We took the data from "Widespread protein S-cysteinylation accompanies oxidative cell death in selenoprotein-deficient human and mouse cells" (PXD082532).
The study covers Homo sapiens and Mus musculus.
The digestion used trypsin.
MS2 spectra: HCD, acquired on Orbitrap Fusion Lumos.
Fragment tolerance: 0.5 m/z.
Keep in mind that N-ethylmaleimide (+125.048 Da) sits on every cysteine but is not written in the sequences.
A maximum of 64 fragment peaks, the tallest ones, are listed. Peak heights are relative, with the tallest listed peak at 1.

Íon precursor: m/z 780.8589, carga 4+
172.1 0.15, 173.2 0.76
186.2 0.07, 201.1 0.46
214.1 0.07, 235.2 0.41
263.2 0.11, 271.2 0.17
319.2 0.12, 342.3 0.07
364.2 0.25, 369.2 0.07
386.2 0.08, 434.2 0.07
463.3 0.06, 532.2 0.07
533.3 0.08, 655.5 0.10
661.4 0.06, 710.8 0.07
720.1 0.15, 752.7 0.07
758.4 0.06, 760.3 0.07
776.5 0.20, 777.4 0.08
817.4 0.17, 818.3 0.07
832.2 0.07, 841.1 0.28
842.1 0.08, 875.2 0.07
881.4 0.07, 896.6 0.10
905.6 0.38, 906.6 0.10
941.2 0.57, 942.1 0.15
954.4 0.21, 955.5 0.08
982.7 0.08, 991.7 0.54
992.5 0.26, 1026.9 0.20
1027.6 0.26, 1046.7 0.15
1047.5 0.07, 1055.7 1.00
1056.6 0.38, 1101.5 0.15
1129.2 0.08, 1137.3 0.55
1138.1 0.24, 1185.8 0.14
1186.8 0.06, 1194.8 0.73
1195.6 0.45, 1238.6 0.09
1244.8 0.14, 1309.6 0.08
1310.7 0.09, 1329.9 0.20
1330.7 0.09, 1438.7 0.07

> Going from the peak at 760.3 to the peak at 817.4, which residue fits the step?
Between the peaks lies a gap of 57.1, matching glycine (G), for which the residue mass is 57.0.

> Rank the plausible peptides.
SIYVGNVDYGATAEELEAHFHGCGSVNR
Estimated probability: 99%

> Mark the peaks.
[(173.2, "a2"), (201.1, "b2"), (271.2, "y2-H2O"), (364.2, "b3"), (463.3, "b4"), (532.2, "y5"), (655.5, "y11^2 or y17-H2O^3"), (661.4, "y17^3"), (720.1, "y12^2"), (758.4, "y20^3"), (760.3, "y6"), (817.4, "y7"), (818.3, "y7 13C"), (841.1, "y14^2"), (896.6, "y15-H2O^2"), (905.6, "y15^2"), (941.2, "y16^2"), (954.4, "y8"), (955.5, "y8 13C"), (991.7, "y17^2"), (1026.9, "y18^2"), (1046.7, "y19-H2O^2"), (1055.7, "y19^2"), (1101.5, "y9"), (1137.3, "y20^2"), (1185.8, "y21-H2O^2"), (1194.8, "y21^2"), (1238.6, "y10"), (1309.6, "y11"), (1329.9, "y24^2"), (1438.7, "y12")]

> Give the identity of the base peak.
m/z 1055.7 = y19^2; the last 19 residues (GATAEELEAHFHGCGSVNR), charge 2+.

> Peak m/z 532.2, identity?
m/z 532.2 is due to y5, that is, the last 5 residues (GSVNR), charge 1+.

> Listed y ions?
y5, y6, y7, y8, y9, y10, y11, y12, y14, y15, y16, y17, y18, y19, y20, y21 and y24.

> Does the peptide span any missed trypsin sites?
It has none.